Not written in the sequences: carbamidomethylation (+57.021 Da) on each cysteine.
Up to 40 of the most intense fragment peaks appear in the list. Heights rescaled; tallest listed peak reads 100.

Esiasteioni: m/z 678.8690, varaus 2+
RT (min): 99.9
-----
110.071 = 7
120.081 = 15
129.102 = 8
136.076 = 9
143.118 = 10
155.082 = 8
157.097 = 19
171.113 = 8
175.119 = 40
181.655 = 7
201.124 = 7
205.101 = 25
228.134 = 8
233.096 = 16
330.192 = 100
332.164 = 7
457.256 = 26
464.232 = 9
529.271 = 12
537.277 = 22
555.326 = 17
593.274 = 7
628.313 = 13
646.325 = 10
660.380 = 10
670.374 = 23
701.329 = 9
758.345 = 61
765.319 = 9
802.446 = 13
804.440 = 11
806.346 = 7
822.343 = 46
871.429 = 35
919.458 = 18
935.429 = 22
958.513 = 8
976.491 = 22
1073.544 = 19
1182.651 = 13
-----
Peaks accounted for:
| m/z | ion |
|---|---|
| 175.119 | y1+ |
| 660.380 | y6+ |
| 804.440 | y8+ |
| 919.458 | y9+ |
| 976.491 | y10+ |
| 1073.544 | y11+ |
| 537.277 | y11++ |
| 171.113 | b2+ |
| 143.118 | a2+ |
Best hit: GLLPGN[+0.9840]GSMVAALR (high)
Elemental formula: C58H101N17O18S
Calculated monoisotopic mass: 1355.7231 Da
Precursor error: +0.2 ppm
Intensity explained: 22%
Bonds covered: 7 of 13
Protein: D-glycerol 3-phosphate phosphatase (Rv1692, O33194)
Position in protein: 161-174
Neutral mass: 1355.723 Da
Stretches of unproven order: G1-L2, G7-S8, M9-L13

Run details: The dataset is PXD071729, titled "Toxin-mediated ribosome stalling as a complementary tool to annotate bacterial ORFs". The sample was sourced from Mycobacterium tuberculosis H37Rv. The sample was digested using trypsin. What were the spectra measured on? Orbitrap Eclipse.